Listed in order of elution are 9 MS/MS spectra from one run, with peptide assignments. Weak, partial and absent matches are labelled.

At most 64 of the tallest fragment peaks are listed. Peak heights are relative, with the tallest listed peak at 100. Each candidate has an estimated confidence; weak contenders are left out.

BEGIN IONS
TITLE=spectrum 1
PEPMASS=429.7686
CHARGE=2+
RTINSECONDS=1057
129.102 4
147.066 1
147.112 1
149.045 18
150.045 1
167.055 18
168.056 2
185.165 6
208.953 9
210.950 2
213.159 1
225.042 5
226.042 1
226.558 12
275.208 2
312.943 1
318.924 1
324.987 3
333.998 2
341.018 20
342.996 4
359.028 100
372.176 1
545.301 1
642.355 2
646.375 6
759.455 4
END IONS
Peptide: VLEEIKK
Estimated confidence: 60%
Alternative assignments: none
Ion assignments: y1 +K = 147.112 | y2 +K = 275.208 | y5 +EEI = 646.375 | y6 +L = 759.455 | b2 +VL = 213.159 | y1-H2O = 129.102 | a2 = 185.165

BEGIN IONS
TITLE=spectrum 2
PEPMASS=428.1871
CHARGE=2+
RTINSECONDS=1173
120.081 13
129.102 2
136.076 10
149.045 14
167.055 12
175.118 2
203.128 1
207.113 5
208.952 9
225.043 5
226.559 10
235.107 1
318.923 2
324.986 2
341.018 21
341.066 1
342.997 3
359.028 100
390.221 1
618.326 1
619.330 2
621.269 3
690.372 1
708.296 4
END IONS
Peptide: FSGEMER
Estimated confidence: 45%
Alternative assignments: none
Ion assignments: y1 +R = 175.118 | y5 = 621.269 | y6 +S = 708.296 | b2 +FS = 235.107 | a2 = 207.113 | imm(F) = 120.081

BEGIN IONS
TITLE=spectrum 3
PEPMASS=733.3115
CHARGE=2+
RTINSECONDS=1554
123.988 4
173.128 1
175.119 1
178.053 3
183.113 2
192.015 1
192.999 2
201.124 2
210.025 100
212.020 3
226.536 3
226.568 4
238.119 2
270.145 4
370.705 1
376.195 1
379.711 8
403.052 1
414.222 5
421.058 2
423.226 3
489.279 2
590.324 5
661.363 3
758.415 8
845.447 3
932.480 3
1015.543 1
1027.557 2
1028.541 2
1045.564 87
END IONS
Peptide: no peptide assigned

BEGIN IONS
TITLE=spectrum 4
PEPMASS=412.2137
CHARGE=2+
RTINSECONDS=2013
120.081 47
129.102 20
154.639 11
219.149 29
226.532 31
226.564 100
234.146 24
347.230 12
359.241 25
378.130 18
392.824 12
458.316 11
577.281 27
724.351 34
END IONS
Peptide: VFDDLSK
Estimated confidence: 85%
Alternative assignments: none
Ion assignments: y2 +SK = 234.146 | y3 +L = 347.230 | y5 +DD = 577.281 | y6 +F = 724.351 | y1-H2O = 129.102 | a2 = 219.149 | internal FDD = 378.130 | imm(F) = 120.081

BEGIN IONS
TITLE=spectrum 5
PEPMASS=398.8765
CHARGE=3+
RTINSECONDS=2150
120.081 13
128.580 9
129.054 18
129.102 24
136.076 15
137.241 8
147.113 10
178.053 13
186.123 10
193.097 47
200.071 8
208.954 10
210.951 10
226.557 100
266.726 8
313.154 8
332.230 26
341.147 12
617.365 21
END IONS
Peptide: no confident match

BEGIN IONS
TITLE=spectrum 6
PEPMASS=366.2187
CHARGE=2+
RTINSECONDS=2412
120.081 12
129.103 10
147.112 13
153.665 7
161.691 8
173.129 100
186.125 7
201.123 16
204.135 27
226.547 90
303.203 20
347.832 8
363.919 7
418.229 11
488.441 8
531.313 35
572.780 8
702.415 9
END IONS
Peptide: SILDVGK
Estimated confidence: 95%
Alternative assignments: none
Ion assignments: y1 +K = 147.112 | y2 +G = 204.135 | y3 +V = 303.203 | y4 +D = 418.229 | y5 +L = 531.313 | b2 +SI = 201.123 | y1-H2O = 129.103 | y2-H2O = 186.125 | a2 = 173.129

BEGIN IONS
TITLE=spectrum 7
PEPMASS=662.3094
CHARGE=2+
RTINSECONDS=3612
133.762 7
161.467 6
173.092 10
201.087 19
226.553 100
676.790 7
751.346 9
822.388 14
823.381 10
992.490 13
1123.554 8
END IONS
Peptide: AEMGLAMNEMVK
Estimated confidence: 90%
Alternative assignments: none
Ion assignments: y6 = 751.346 | y7 +A = 822.388 | y9 +GL = 992.490 | b2 +AE = 201.087 | a2 = 173.092

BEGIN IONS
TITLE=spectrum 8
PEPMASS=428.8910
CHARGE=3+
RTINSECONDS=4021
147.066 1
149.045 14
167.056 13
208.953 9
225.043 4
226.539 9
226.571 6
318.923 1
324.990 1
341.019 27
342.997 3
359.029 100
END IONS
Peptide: no confident match

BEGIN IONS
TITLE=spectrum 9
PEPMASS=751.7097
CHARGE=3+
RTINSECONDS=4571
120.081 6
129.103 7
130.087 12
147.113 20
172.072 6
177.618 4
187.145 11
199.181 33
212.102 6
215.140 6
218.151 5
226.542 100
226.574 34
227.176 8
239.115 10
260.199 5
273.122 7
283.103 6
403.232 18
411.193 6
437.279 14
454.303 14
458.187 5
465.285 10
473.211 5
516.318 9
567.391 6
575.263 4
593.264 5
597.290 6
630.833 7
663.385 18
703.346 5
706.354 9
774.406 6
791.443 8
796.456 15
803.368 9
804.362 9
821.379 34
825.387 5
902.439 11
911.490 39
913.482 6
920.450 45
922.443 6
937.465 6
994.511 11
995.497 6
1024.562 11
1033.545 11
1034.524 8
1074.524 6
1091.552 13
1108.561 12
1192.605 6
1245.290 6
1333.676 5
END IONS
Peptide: unassigned

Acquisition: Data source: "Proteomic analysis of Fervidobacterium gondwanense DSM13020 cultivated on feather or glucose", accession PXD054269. Biological source: Fervidobacterium gondwanense DSM 13020. The study asks which enzymes thermophilic Fervidobacterium strains use to degrade feather keratin, comparing cells grown on chicken feather or glucose as sole carbon source. This dataset covers the non-keratinolytic strain F. gondwanense DSM 13020, used as a negative control, with both cellular proteome and exoproteome analysed by label-free shotgun proteomics. Sample details: strain: DSM 13020; genome: CP126501. Enzyme: trypsin. Spectra were acquired on Orbitrap Exploris 480.